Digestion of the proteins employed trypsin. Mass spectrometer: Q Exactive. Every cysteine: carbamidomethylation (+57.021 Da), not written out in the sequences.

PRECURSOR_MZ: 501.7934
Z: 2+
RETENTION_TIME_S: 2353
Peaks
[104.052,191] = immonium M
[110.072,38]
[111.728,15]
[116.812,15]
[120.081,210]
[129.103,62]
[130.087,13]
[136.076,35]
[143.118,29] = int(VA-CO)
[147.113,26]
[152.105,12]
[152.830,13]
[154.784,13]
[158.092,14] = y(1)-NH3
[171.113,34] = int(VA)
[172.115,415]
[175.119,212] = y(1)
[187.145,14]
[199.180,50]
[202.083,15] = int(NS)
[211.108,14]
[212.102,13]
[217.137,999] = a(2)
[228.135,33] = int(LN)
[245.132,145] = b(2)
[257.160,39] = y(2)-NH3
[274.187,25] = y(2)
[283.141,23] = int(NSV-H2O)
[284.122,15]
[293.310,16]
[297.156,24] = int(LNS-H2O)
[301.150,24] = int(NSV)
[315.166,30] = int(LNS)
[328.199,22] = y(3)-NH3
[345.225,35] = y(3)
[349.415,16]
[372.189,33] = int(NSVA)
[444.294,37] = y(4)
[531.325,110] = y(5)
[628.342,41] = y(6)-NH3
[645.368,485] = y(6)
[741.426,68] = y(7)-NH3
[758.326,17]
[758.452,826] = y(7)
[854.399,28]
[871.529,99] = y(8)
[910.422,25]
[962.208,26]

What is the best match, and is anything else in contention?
{"MILNSVAVR": "99%"}